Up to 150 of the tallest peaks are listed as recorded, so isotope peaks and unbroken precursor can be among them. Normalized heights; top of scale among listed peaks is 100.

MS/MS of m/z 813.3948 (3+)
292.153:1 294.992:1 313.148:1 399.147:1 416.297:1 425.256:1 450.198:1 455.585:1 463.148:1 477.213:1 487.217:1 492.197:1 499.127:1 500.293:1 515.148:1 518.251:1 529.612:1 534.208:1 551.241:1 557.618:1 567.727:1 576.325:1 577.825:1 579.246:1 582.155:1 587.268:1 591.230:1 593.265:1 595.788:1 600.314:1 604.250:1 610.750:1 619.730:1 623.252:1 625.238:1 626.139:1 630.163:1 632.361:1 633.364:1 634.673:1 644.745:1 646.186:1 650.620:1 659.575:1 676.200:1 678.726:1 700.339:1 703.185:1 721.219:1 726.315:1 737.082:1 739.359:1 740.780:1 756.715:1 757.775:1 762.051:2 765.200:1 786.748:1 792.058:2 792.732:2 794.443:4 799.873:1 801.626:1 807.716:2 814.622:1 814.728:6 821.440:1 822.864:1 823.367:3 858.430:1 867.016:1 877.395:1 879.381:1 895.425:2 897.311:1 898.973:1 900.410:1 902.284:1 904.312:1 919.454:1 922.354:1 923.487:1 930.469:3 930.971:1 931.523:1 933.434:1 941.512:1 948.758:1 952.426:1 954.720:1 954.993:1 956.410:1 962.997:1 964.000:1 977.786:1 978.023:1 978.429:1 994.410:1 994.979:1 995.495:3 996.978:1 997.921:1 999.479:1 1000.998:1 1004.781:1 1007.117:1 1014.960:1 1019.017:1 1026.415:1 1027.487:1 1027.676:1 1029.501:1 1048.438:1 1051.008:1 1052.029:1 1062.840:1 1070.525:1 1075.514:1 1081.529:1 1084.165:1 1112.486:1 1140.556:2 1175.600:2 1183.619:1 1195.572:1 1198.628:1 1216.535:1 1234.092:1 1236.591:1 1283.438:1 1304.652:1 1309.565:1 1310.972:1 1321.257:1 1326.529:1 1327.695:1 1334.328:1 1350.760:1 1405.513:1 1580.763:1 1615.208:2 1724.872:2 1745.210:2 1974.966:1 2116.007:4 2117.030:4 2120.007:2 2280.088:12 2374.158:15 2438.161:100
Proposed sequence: SAYQEAM[+15.9949]DISKKEM[+15.9949]PPTNPIR
Estimated confidence: 0.90
Modifications: oxidation on M7 and oxidation on M14; Formula: C103H168N28O36S2; Mass error: +0.3 ppm; Explained intensity: 50%; Backbone bonds with an ion: 7 of 20; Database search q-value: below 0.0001; From protein: 14-3-3 protein sigma (SFN, P31947); Protein positions: 149-169; Organism: Homo sapiens; Residues the ladder does not order: S1-A2, Y3-Q4, A6-M7, D8-K11, E13-M14, P15-R21
Ion assignments: {"794.44": "y7", "1070.53": "y9", "1198.63": "y10", "821.44": "y14²⁺", "930.47": "y16²⁺", "994.98": "y17²⁺", "2280.09": "y19", "1140.56": "y19²⁺", "450.20": "b4", "579.25": "b5", "822.86": "b14²⁺", "923.49": "y8-H2O", "551.24": "a5", "792.06": "prec-CH4SO³⁺", "807.72": "prec-NH3³⁺", "2438.16": "prec", "930.97": "y16²⁺ iso1"}

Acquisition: The sample was obtained from Homo sapiens. The sample: material: esophageal biopsy. Protein cleavage by trypsin. What were the spectra measured on? timsTOF Pro 2.